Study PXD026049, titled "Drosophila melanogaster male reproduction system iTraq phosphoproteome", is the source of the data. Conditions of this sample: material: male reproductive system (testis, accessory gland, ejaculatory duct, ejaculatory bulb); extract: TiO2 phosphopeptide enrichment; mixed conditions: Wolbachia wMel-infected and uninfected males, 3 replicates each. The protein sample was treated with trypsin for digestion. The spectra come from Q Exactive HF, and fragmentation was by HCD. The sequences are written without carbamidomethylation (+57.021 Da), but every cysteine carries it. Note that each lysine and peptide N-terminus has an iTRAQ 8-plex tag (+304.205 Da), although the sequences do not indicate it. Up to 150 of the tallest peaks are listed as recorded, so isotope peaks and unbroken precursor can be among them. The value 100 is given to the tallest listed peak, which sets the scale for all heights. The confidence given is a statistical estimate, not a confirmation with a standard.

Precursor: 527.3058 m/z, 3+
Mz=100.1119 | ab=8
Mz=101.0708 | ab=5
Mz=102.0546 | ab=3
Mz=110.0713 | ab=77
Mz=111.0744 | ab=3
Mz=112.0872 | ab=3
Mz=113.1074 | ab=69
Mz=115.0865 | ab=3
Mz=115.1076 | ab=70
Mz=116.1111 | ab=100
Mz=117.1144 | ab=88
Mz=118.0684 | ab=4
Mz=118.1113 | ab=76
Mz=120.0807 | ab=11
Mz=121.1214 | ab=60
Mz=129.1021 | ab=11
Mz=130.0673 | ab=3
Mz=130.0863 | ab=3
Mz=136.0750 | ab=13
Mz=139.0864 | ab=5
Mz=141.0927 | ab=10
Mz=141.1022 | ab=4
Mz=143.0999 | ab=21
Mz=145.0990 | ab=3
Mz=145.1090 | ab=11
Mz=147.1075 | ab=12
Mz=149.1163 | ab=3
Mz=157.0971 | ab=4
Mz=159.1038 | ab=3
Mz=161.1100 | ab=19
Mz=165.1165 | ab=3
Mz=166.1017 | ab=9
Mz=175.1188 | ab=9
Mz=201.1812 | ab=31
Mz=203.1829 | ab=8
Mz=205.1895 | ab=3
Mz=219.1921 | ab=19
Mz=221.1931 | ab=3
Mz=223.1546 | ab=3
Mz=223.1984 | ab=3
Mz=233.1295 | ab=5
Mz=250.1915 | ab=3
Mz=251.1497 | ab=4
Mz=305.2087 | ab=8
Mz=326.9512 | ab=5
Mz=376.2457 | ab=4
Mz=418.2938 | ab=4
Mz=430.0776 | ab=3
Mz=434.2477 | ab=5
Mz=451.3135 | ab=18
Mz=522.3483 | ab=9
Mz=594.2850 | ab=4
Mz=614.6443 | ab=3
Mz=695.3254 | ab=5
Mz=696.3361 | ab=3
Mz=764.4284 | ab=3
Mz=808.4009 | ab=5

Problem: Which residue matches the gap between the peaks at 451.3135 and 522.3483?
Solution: Delta = 71.0348; match: alanine (A) (residue mass 71.0371).

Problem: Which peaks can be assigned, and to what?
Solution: 451.31 = y1, 522.35 = y2, 434.25 = b1, 594.29 = b2, 695.33 = b3, 808.40 = b4, 102.05 = Imm-E, 110.07 = Imm-H, 305.21 = tag ion, 113.11 = tag reporter, 115.11 = tag reporter, 116.11 = tag reporter, 117.11 = tag reporter, 118.11 = tag reporter, 121.12 = tag reporter, 111.07 = Imm-H M+1

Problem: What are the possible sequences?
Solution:
- ECTIHLAK | 95%

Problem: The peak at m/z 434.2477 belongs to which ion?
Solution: m/z 434.2477 is labelled b1, which refers to the first residue (E), charge 1+.